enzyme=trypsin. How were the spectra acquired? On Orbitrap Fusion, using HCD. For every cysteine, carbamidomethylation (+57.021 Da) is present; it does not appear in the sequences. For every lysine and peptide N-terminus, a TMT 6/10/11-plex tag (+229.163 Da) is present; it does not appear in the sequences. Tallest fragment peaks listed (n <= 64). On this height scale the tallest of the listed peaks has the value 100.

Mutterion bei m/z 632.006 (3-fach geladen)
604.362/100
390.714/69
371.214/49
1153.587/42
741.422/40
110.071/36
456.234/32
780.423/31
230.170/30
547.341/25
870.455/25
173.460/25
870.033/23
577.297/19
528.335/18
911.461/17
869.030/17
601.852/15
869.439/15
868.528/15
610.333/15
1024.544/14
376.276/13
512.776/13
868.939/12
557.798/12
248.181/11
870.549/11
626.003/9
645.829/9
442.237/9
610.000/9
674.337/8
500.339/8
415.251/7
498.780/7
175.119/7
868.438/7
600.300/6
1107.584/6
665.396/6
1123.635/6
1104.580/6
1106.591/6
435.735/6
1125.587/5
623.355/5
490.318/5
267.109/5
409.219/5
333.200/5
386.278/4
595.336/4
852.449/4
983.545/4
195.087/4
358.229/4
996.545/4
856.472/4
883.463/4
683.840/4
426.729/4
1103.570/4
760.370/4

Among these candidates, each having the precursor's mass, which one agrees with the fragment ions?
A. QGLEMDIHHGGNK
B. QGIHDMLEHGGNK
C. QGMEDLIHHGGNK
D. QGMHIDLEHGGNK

Best fit: B
Totals of matched b and y ions: 15 for A, 26 for B, 13 for C and 19 for D.

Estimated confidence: secure
Fragment ions: y4 at 604.362 | b5(2+) at 390.714 | y5(2+) at 371.214 | b8 at 1153.587 | y5 at 741.422 | imm. H at 110.071 | b6(2+) at 456.234 | b5 at 780.423 | cleaved tag at 230.170 | y3 at 547.341 | y6 at 870.455 | b8(2+) at 577.297 | b3 at 528.335 | b6 at 911.461 | b7 at 1024.544 | y1 at 376.276 | b7(2+) at 512.776 | y8(2+) at 557.798 | p-H2O(3+) at 626.003 | b9(2+) at 645.829 | b10(2+) at 674.337 | a3 at 500.339 | b2 at 415.251 | b4 at 665.396 | y6(2+) at 435.735 | a8 at 1125.587 | y2 at 490.318 | internal EH at 267.109 | b4(2+) at 333.200 | y6-H2O at 852.449 | y7 at 983.545 | internal HG at 195.087 | b1 at 358.229 | a7 at 996.545 | a6 at 883.463 | y10(2+) at 683.840 | y6-H2O(2+) at 426.729